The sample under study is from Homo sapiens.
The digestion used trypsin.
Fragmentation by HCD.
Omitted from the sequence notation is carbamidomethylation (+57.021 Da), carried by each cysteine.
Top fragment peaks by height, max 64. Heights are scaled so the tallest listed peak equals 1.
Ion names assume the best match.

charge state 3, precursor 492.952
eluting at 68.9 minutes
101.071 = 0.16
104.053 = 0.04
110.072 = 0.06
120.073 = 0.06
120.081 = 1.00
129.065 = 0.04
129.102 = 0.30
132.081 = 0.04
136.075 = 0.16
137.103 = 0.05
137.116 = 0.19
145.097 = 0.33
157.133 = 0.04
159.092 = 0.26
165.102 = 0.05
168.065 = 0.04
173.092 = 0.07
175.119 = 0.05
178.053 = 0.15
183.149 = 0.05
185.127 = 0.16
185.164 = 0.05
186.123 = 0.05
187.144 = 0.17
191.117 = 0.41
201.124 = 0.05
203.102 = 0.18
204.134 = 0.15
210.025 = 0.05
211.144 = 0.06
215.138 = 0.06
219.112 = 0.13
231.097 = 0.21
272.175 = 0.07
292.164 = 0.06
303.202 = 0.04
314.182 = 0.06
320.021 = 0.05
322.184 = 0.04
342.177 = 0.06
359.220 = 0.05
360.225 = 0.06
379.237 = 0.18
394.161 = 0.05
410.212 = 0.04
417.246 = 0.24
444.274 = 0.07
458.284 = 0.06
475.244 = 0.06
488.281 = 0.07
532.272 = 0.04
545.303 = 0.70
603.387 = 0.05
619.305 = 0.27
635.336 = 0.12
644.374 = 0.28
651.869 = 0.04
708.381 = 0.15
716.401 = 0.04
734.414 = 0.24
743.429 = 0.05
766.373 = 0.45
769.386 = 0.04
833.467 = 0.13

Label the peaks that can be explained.
204.134 = y2 +GK, 303.202 = y3 +V, 360.225 = y4 +G, 417.246 = y5 +G, 488.281 = y6 +A, 545.303 = y7 +G, 644.374 = y8 +V, 743.429 = y9 +V, 231.097 = b2 +TE, 394.161 = b3 +Y, 635.336 = b5 +KL, 734.414 = b6 +V, 833.467 = b7 +V, 129.102 = y1-H2O, 186.123 = y2-H2O, 314.182 = y8-NH3^2+, 716.401 = b6-H2O, 203.102 = a2, 136.075 = immonium Y

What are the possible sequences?
TEYKLVVVGAGGVGK (99%)

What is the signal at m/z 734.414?
m/z 734.414 corresponds to b6, i.e. the first 6 residues (TEYKLV), charge 1+.